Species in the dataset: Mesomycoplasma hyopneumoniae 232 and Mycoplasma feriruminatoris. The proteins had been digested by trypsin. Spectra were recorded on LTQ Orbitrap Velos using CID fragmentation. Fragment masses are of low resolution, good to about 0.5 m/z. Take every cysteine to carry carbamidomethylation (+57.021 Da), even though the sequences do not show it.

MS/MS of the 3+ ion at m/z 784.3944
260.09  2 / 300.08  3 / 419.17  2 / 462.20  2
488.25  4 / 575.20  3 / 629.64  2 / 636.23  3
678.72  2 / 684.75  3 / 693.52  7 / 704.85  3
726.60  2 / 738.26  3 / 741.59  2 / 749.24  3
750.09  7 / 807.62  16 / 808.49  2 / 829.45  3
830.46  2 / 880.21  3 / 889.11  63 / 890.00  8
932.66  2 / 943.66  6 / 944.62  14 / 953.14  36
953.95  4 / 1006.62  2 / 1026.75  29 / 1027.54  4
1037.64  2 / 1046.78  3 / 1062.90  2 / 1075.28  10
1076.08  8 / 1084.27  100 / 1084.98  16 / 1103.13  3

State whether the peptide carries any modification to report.
None.

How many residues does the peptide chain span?
20 amino acid residues.

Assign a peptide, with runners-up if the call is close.
1. AIDFQYDLNTARNPEDLDIK (confidence 90%)

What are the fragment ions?
260.09 is y2, 300.08 is b3, 488.25 is y4, 575.20 is b5, 636.23 is y11 2+, 693.52 is y12 2+, 704.85 is b12 2+, 738.26 is b6, 750.09 is y13 2+, 807.62 is y14 2+, 829.45 is y7, 830.46 is y7 13C, 889.11 is y15 2+, 953.14 is y16 2+, 1026.75 is y17 2+, 1075.28 is y18-H2O 2+ or y18-NH3 2+, 1084.27 is y18 2+, 1103.13 is b19 2+

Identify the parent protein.
Protein p97 cilium adhesin (P97, Q601L9, Mesomycoplasma hyopneumoniae), residues 210 to 229.